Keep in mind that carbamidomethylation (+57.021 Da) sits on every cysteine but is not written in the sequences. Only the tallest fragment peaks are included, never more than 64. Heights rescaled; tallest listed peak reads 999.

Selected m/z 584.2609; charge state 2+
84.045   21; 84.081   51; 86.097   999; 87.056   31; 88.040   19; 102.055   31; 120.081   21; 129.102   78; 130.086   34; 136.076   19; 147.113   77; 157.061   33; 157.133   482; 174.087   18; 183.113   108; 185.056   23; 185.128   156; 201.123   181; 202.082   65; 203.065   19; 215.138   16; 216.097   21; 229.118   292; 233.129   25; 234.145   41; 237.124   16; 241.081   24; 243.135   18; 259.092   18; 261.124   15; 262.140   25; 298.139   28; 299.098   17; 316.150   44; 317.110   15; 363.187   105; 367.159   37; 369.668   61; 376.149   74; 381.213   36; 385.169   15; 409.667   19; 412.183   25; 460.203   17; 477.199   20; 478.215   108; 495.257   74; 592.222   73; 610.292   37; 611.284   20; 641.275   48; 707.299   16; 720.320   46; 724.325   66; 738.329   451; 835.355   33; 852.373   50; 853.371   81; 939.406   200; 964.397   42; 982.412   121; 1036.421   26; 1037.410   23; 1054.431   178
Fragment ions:
84.081 → Imm-K-NH3
86.097 → Imm-L/I
87.056 → Imm-N
88.040 → Imm-D
129.102 → y1-H2O
130.086 → y1-NH3
136.076 → Imm-Y
147.113 → y1
174.087 → SN-CO internal
185.056 → DS-H2O internal
201.123 → a2
202.082 → SN internal
203.065 → DS internal
229.118 → b2
233.129 → PY-CO internal
261.124 → PY internal
262.140 → y2
298.139 → b3-H2O
299.098 → DSN-H2O internal
316.150 → b3
317.110 → DSN internal
363.187 → y3
369.668 → y6++
376.149 → PYD internal
412.183 → b4-H2O
460.203 → y4-H2O
477.199 → PYDT internal
478.215 → y4
592.222 → PYDTD internal
641.275 → y5
720.320 → y6-H2O
738.329 → y6
852.373 → y7
939.406 → y8
1036.421 → y9-H2O
1037.410 → y9-NH3
1054.431 → y9
Assignment: IDSNPYDTDK
ID confidence: confident, 99%
Elemental formula: C49H74N12O21
Matched intensity: 69%
Bond coverage: 9 of 9
From protein: Vesicle-fusing ATPase (NSF, P46459)
Precursor neutral mass: 1166.507 Da

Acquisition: The biological source of the sample is Homo sapiens. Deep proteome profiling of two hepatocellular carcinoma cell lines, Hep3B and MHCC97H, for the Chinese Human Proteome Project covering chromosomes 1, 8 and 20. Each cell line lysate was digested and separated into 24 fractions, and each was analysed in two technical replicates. Sample details: run type: fraction series; strain: Hep3B; material: cells; health: hepatocellular carcinoma; method: Q Exactive, data-dependent LC-MS/MS; fraction: fraction 14. Fragmentation technique: HCD.